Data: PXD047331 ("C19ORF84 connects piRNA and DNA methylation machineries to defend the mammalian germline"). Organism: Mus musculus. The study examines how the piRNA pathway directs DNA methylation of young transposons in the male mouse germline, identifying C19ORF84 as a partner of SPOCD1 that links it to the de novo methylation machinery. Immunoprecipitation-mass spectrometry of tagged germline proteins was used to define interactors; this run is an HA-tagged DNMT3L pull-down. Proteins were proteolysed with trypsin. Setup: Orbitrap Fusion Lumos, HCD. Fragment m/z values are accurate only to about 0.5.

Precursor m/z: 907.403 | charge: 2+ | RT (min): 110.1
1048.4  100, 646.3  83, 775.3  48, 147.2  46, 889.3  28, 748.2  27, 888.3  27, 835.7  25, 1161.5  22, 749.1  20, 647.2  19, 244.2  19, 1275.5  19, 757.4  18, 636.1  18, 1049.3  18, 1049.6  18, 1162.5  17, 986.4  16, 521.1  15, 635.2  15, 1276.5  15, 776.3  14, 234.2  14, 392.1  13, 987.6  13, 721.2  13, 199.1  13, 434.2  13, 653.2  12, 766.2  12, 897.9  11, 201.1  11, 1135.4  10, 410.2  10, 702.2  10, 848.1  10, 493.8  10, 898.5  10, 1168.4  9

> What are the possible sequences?
EDFM(ox)NIC(cam)IEPDTVSK [99%]

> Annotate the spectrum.
m/z 147.2: y1
m/z 234.2: y2
m/z 392.1: b3
m/z 434.2: y4
m/z 521.1: b4-H2O
m/z 635.2: b5-H2O
m/z 636.1: b5-NH3
m/z 646.3: y6
m/z 647.2: y6 13C
m/z 653.2: b5
m/z 748.2: b6-H2O
m/z 757.4: y7-H2O
m/z 766.2: b6
m/z 775.3: y7
m/z 776.3: y7 13C
m/z 888.3: y8
m/z 898.5: precursor-H2O++
m/z 1048.4: y9
m/z 1049.3: y9 13C
m/z 1161.5: y10
m/z 1162.5: y10 13C
m/z 1168.4: b9
m/z 1275.5: y11
m/z 1276.5: y11 13C